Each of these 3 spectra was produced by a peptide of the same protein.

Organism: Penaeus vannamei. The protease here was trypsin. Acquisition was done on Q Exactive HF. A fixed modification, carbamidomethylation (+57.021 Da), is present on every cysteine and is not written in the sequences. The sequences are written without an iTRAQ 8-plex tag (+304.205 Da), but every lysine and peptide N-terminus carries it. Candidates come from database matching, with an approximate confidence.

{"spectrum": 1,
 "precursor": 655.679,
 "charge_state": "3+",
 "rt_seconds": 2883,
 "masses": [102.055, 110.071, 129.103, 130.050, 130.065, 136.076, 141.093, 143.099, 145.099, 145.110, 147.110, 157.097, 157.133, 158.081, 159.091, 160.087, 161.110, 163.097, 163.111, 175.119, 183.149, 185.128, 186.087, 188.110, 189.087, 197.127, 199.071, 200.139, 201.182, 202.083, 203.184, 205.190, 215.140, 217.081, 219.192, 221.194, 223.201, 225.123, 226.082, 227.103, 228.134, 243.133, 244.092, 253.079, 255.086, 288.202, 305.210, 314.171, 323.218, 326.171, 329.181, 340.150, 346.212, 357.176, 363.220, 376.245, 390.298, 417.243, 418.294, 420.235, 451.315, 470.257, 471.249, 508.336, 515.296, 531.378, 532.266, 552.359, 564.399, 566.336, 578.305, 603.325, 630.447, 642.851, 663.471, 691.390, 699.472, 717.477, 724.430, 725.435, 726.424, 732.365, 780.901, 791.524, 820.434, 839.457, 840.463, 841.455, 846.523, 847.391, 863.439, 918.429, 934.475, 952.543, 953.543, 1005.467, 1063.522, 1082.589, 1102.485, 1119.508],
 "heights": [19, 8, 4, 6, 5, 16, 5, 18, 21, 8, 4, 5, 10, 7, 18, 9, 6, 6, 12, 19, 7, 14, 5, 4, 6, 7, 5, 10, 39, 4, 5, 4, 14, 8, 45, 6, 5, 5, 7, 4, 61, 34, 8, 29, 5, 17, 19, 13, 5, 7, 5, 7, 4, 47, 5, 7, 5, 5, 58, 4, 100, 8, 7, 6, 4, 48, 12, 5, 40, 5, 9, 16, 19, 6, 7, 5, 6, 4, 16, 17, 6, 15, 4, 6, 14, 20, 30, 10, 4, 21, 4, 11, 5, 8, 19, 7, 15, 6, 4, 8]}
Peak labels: 102.055 [E immonium] | 159.091 [W immonium] | 175.119 [y1] | 288.202 [y2] | 305.210 [intact tag] | 390.298 [a1] | 417.243 [y3] | 418.294 [b1] | 531.378 [b2] | 603.325 [y4] | 630.447 [b3] | 699.472 [b4-H2O] | 717.477 [b4] | 732.365 [y5] | 846.523 [b5] | 847.391 [y6] | 918.429 [y7] | 1005.467 [y8] | 1102.485 [y9-NH3] | 1119.508 [y9]
Peptide call: LIVSENSADEWELR
Confidence: confident
Could also be: -

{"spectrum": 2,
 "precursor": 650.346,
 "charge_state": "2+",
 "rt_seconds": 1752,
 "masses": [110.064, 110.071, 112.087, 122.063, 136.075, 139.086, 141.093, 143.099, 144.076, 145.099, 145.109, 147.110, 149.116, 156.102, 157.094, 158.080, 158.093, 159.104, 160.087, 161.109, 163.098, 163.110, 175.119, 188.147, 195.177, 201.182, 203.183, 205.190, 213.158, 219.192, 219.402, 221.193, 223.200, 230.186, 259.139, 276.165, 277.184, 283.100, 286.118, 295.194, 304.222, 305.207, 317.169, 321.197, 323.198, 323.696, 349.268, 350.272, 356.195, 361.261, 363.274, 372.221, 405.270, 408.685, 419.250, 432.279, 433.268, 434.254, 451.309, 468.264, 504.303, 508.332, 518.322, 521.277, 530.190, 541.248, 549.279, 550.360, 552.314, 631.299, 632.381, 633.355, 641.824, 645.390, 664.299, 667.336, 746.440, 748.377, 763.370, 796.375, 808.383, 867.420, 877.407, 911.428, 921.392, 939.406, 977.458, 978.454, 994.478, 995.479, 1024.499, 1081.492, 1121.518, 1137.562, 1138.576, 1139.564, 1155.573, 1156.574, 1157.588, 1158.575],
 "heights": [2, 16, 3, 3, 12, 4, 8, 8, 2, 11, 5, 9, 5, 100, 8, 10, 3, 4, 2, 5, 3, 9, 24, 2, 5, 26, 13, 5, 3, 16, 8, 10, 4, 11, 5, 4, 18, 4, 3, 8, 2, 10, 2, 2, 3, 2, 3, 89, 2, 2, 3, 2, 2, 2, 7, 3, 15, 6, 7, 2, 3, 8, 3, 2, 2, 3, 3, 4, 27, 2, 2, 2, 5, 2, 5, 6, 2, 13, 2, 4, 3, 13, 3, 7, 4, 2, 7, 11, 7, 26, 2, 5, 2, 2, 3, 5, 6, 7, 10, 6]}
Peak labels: 112.087 [R-NH3 immonium] | 136.075 [Y immonium] | 158.093 [y1-NH3] | 175.119 [y1] | 259.139 [y2-NH3] | 276.165 [y2] | 372.221 [y3-NH3] | 405.270 [a1] | 433.268 [b1] | 504.303 [b2] | 552.314 [y4] | 633.355 [b3] | 641.824 [prec-NH3++] | 667.336 [y5] | 748.377 [b4] | 796.375 [y6] | 867.420 [y7] | 911.428 [b5]
Peptide call: QAEDYLTR
Confidence: confident
Could also be: -

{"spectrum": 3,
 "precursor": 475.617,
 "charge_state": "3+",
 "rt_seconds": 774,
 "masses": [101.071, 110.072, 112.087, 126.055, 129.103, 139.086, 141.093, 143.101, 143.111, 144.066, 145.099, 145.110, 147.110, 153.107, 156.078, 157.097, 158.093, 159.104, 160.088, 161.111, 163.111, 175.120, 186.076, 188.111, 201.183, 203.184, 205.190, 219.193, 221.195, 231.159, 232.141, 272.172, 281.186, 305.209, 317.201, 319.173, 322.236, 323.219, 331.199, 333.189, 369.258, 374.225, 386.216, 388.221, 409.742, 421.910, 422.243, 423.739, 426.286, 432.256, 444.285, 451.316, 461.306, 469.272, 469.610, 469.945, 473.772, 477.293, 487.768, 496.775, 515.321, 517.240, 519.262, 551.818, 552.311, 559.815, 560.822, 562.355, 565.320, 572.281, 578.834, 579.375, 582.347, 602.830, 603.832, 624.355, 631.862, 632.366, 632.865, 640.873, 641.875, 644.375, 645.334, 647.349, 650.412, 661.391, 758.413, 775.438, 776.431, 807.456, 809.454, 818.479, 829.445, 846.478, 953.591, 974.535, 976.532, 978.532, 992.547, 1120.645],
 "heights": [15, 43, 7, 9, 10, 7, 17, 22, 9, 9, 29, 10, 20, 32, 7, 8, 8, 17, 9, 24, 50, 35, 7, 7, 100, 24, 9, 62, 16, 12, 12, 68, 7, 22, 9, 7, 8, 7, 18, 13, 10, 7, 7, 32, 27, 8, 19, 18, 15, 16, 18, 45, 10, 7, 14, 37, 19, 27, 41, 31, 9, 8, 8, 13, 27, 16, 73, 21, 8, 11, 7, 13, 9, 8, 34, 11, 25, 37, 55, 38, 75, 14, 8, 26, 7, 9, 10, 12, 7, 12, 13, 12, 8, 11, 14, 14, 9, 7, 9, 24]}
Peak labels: 101.071 [Q immonium] | 112.087 [R-NH3 immonium] | 231.159 [b1++] | 305.209 [intact tag] | 331.199 [b3++] | 388.221 [b4++] | 423.739 [b5++] | 451.316 [y1] | 469.610 [prec-H2O+++] | 469.945 [prec-NH3+++] | 487.768 [b6++] | 515.321 [b2-NH3] | 579.375 [y2] | 650.412 [y3] | 661.391 [b3] | 758.413 [b4-NH3] | 775.438 [b4] | 818.479 [a5] | 829.445 [b5-NH3] | 846.478 [b5] | 974.535 [b6]
Peptide call: RAENAQK
Confidence: confident
Could also be: -

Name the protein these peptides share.
Uncharacterized protein (C7M84_017460, A0A3R7LUE7).

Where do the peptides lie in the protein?
QAEDYLTR (151-158), LIVSENSADEWELR (166-179), RAENAQK (310-316).

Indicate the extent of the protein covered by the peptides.
29/379 residues (8%).